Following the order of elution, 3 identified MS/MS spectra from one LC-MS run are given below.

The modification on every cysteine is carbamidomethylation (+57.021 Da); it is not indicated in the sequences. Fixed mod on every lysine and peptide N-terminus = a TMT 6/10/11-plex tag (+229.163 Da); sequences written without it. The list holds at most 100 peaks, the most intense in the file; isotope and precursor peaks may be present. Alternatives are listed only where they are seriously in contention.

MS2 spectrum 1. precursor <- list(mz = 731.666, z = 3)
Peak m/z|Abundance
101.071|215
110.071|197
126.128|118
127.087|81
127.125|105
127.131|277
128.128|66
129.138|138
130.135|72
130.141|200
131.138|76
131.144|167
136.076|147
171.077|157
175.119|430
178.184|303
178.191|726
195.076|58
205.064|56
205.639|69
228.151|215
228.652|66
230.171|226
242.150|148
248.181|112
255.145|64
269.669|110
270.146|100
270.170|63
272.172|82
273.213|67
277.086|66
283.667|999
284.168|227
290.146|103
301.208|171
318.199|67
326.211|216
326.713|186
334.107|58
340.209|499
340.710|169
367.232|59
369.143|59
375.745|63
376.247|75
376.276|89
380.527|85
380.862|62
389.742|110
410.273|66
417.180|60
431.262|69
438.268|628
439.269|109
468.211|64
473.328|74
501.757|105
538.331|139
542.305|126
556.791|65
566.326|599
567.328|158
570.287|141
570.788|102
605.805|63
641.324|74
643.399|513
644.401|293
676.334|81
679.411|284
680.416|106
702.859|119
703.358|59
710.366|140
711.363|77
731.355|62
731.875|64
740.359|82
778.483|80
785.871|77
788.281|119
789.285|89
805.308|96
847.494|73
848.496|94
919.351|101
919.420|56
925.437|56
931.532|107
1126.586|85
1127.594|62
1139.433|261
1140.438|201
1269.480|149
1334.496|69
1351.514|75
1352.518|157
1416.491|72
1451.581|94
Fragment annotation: 175.119: y1, 290.146: y2, 805.308: y5, 919.351: y6, 1139.433: y8, 301.208: b1, 438.268: b2, 566.326: b3, 283.667: b3++, 679.411: b4, 340.209: b4++, 778.483: b5, 389.742: b5++, 788.281: y5-NH3, 1351.514: y10-CH4SO, 273.213: a1, 410.273: a2, 538.331: a3, 334.107: int M[Oxidation]EG, 101.071: Imm-Q, 110.071: Imm-H, 136.076: Imm-Y, 230.171: tag ion, 126.128: reporter, 127.125: reporter, 127.131: reporter, 128.128: reporter, 129.138: reporter, 130.135: reporter, 130.141: reporter, 131.138: reporter, 131.144: reporter, 284.168: b3++ isotope, 340.710: b4++ isotope, 439.269: b2 isotope, 567.328: b3 isotope, 680.416: b4 isotope, 789.285: y5-NH3 isotope, 1140.438: y8 isotope
Shortlist:
1. AHQLVM[Oxidation]EGYNW[Dioxidation]CHDR - high
Chemical formula: C90[13C]4H138N27[15N]O29S2

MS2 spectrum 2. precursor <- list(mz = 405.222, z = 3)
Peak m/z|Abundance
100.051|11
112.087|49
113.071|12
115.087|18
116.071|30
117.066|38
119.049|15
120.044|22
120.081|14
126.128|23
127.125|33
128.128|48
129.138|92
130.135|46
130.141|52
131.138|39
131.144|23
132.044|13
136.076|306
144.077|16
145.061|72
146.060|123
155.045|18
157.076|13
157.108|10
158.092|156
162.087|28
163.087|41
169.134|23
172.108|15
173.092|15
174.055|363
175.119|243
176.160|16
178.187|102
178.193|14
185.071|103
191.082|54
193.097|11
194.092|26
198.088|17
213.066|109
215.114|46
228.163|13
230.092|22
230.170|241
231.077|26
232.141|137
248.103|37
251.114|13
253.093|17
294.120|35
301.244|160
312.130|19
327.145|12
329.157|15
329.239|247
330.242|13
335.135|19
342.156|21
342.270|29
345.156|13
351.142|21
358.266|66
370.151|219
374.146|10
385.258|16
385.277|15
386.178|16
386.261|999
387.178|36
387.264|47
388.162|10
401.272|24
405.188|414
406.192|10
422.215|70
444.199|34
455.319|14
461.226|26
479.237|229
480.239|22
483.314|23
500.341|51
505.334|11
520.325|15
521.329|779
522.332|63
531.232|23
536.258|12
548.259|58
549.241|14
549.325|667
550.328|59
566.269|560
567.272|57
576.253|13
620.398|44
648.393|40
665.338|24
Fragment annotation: 175.119: y1, 232.141: y2, 422.215: y3, 479.237: y4, 566.269: y5, 665.338: y6, 329.239: b1, 386.261: b2, 549.325: b3, 648.393: b4, 157.108: y1-H2O, 158.092: y1-NH3, 215.114: y2-NH3, 461.226: y4-H2O, 548.259: y5-H2O, 549.241: y5-NH3, 301.244: a1, 358.266: a2, 521.329: a3, 620.398: a4, 117.066: int SG-CO, 145.061: int SG, 248.103: int GW[Trp->Kynurenin], 335.135: int SGW[Trp->Kynurenin], 112.087: Imm-R-NH3, 136.076: Imm-Y, 230.170: tag ion, 126.128: reporter, 127.125: reporter, 128.128: reporter, 129.138: reporter, 130.135: reporter, 130.141: reporter, 131.138: reporter, 131.144: reporter, 330.242: b1 isotope, 387.264: b2 isotope, 480.239: y4 isotope, 522.332: a3 isotope, 550.328: b3 isotope, 567.272: y5 isotope
Shortlist:
1. VGYVSGW[Trp->Kynurenin]GR - high
Chemical formula: C52[13C]4H85N14[15N]O15; Protein match: Haptoglobin (HP, P00738)

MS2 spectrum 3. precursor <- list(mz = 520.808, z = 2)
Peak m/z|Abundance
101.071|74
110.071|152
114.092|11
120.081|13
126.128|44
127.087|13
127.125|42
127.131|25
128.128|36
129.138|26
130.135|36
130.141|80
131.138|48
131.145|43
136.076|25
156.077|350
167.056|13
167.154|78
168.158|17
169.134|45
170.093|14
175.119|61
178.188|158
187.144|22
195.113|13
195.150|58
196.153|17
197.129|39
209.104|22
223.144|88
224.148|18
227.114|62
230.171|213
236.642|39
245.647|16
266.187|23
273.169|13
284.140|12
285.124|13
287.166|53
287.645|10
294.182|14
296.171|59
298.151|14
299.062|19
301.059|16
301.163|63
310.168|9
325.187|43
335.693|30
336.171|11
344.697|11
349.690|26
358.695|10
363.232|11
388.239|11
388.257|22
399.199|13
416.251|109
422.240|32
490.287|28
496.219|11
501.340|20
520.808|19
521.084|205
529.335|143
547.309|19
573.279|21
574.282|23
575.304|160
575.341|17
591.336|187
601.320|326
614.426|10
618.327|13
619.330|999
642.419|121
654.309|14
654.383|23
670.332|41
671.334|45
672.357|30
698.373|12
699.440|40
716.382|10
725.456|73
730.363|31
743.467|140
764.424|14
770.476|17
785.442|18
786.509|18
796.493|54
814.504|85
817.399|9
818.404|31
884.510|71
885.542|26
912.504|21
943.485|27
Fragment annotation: 156.077: y1, 227.114: y2, 298.151: y3, 399.199: y4, 416.251: b1, 529.335: b2, 642.419: b3, 743.467: b4, 814.504: b5, 885.542: b6, 209.104: y2-H2O, 725.456: b4-H2O, 796.493: b5-H2O, 388.257: a1, 501.340: a2, 614.426: a3, 786.509: a5, 520.808: parent++, 110.071: Imm-H, 230.171: tag ion, 126.128: reporter, 127.125: reporter, 127.131: reporter, 128.128: reporter, 129.138: reporter, 130.135: reporter, 130.141: reporter, 131.138: reporter, 131.145: reporter
Shortlist:
1. WILTAAH - high
Chemical formula: C47[13C]4H78N11[15N]O11

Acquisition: The biological source of the sample is Homo sapiens. The protease used was trypsin. Spectra were recorded on Q Exactive using HCD fragmentation.